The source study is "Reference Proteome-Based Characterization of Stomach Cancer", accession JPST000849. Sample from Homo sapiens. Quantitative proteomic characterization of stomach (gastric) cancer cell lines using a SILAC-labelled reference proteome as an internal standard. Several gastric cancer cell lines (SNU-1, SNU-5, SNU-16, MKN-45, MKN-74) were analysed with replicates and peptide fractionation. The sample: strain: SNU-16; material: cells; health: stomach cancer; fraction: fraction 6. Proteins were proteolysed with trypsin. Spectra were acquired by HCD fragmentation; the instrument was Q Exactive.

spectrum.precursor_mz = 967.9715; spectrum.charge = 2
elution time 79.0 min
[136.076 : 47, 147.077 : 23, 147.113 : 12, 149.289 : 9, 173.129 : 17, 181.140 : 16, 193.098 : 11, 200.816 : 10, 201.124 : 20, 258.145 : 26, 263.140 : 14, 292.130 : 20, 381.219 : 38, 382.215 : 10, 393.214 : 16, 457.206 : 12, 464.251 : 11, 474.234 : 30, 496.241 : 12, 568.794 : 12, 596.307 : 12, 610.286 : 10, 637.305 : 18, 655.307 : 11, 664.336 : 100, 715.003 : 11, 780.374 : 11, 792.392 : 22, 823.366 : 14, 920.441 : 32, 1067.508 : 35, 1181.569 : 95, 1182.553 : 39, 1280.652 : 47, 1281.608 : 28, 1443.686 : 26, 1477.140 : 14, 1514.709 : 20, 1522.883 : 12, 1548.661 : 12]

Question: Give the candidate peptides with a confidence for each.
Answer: SLGYAYVNFQQPADAER(+6.02) [firm]

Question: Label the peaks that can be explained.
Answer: 136.076 is Imm-Y | 173.129 is a2 | 181.140 is y1 | 201.124 is b2 | 258.145 is b3 | 263.140 is internal-YV | 292.130 is internal-GYA | 381.219 is y3 | 474.234 is b5-H2O | 496.241 is y4 | 637.305 is b6-H2O | 655.307 is b6 | 664.336 is y6 | 792.392 is y7 | 920.441 is y8 | 1067.508 is y9 | 1181.569 is y10 | 1280.652 is y11 | 1443.686 is y12 | 1514.709 is y13

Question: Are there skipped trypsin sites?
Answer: Zero missed sites.

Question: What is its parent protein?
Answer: Polyadenylate-binding protein 1 (PABPC1, P11940), residues 51 to 67 (other genes whose proteins hold it: 1).